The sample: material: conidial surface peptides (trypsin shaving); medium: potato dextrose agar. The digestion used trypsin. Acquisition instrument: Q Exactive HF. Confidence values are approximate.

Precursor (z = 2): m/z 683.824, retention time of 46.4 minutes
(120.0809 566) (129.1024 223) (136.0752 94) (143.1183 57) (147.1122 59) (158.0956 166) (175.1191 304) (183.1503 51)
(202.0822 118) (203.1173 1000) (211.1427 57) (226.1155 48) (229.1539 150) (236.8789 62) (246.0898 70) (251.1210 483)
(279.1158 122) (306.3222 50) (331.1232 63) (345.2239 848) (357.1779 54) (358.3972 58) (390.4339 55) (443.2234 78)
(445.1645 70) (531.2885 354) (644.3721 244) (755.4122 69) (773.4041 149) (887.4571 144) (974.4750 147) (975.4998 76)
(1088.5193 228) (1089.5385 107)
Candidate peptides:
- FMNSNEIADGIR [almost certain]
PTMs: none | Elemental formula: C57H91N17O20S | Calculated mass: 1365.6347 Da | Share of listed intensity explained: 55% | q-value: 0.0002 | Order not fixed by the main ion series: F1-M2, N3-S4, N5-E6, A8-D9, G10-I11
Matched peaks:
(120.0809 566)[imm F] (129.1024 223)[n/a] (136.0752 94)[n/a] (143.1183 57)[n/a] (147.1122 59)[n/a] (158.0956 166)[n/a] (175.1191 304)[y1] (183.1503 51)[n/a]
(202.0822 118)[NS internal] (203.1173 1000)[n/a] (211.1427 57)[n/a] (226.1155 48)[n/a] (229.1539 150)[n/a] (236.8789 62)[n/a] (246.0898 70)[MN internal] (251.1210 483)[a2]
(279.1158 122)[b2] (306.3222 50)[n/a] (331.1232 63)[SNE internal] (345.2239 848)[y3] (357.1779 54)[NEI internal] (358.3972 58)[n/a] (390.4339 55)[n/a] (443.2234 78)[y4-NH3]
(445.1645 70)[NSNE internal] (531.2885 354)[y5] (644.3721 244)[y6] (755.4122 69)[n/a] (773.4041 149)[n/a] (887.4571 144)[y8] (974.4750 147)[n/a] (975.4998 76)[n/a]
(1088.5193 228)[n/a] (1089.5385 107)[n/a]